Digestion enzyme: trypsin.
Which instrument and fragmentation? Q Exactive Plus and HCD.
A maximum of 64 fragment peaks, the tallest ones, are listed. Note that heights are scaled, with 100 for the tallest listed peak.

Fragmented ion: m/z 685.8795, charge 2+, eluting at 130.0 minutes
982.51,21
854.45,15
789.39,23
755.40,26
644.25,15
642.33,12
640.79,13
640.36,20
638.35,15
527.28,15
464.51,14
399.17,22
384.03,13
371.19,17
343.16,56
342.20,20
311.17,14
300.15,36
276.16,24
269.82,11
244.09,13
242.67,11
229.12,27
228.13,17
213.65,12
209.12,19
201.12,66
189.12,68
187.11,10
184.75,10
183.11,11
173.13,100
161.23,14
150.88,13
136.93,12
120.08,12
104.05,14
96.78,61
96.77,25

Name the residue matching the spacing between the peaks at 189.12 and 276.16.
The gap comes to 87.04. The residue that fits is serine (S), residue mass 87.03.

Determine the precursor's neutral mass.
1369.744 Da; that is (m/z − 1.00728) times 2.

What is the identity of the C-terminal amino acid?
Glycine [G].

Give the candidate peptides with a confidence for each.
LDLAAGVDVQISLG
Assignment confidence: 0.99

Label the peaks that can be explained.
189.12 is y2; 276.16 is y3; 229.12 is b2; 342.20 is b3; 640.36 is b7; 755.40 is b8; 854.45 is b9; 982.51 is b10; 201.12 is a2; 228.13 is int. AGV; 300.15 is int. DLA; 343.16 is int. DVQ; 371.19 is int. DLAA

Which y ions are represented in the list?
y2 and y3.

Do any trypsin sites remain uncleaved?
None were missed.

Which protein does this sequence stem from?
Small ribosomal subunit protein uS10 (rpsJ, P0A7R7, Escherichia coli), residues 90 to 103.